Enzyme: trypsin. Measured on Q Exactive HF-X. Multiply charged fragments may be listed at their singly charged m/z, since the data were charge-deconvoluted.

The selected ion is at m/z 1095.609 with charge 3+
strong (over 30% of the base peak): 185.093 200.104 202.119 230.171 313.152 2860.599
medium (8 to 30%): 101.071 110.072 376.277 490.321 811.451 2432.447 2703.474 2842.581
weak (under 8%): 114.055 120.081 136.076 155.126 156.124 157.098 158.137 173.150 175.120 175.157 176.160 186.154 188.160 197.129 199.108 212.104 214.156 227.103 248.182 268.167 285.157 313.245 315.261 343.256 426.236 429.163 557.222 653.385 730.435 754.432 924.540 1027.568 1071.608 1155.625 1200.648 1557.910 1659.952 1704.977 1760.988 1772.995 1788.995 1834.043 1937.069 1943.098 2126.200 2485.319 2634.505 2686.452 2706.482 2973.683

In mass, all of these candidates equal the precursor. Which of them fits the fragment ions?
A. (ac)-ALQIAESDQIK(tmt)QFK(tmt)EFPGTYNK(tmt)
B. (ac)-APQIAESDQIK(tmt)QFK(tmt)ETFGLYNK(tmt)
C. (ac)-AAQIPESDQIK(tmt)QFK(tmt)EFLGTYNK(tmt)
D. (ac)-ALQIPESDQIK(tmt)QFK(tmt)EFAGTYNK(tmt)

Option: C; peptide: (ac)-AAQIPESDQIK(tmt)QFK(tmt)EFLGTYNK(tmt). Matched b and y ions by option: 6 for A, 8 for B, 14 for C and 6 for D.

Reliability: very high
Interpreted peaks: 376.277 is y1, 490.321 is y2, 653.385 is y3, 754.432 is y4, 811.451 is y5, 924.540 is y6, 1071.608 is y7, 1200.648 is y8, 1557.910 is y9, 1704.977 is y10, 114.055 is b1, 185.093 is b2, 313.152 is b3, 426.236 is b4, 2842.581 is y18-17, 157.098 is a2, 285.157 is a3, 429.163 is int PESD, 557.222 is int PESDQ, 101.071 is imm(Q), 120.081 is imm(F), 136.076 is imm(Y), 230.171 is cleaved tag